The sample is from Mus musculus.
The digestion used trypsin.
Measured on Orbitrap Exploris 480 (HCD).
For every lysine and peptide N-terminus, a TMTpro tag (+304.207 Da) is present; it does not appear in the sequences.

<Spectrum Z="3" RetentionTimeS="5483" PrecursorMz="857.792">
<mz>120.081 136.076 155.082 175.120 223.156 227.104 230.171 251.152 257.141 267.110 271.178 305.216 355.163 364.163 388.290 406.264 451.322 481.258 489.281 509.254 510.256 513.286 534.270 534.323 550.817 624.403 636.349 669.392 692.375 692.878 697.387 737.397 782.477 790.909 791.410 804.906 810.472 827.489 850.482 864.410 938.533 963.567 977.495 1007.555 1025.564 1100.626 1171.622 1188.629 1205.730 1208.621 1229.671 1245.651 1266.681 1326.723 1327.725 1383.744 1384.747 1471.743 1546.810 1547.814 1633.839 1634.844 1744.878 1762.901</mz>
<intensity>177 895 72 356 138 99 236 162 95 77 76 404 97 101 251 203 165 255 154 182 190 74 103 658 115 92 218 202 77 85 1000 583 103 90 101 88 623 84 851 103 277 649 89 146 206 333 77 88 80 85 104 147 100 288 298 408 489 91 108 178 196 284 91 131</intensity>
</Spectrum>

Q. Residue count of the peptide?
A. 19 residues.

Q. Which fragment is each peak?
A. 175.12: y1, 489.28: y4, 636.35: y5, 737.40: y6, 850.48: y7, 963.57: y8, 1100.63: y9, 550.82: y9^2, 1229.67: y10, 1326.72: y11, 1383.74: y12, 692.38: y12^2, 1546.81: y13, 1633.84: y14, 406.26: b1, 534.32: b2, 697.39: b3, 810.47: b4, 938.53: b5, 1025.56: b6, 1188.63: b7, 1245.65: b8, 1471.74: b10, 804.91: b11^2, 271.18: y2-NH3, 1744.88: y15-NH3, 1007.56: b6-H2O, 669.39: a3, 782.48: a4, 155.08: int(GP), 223.16: int(HL-CO), 227.10: int(PE), 251.15: int(HL), 267.11: int(EH), 364.16: int(PEH), 120.08: immonium F, 136.08: immonium Y, 305.22: intact tag, 692.88: y12^2+i, 1327.73: y11+i, 1384.75: y12+i, 1547.81: y13+i, 1634.84: y14+i

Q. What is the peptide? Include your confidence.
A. TQYLQSYGPEHLLTFSNLR
Conf.: confident

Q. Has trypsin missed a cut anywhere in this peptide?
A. It has none.

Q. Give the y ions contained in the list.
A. y1, y4, y5, y6, y7, y8, y9, y10, y11, y12, y13 and y14.

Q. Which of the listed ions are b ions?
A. b1, b2, b3, b4, b5, b6, b7, b8, b10 and b11.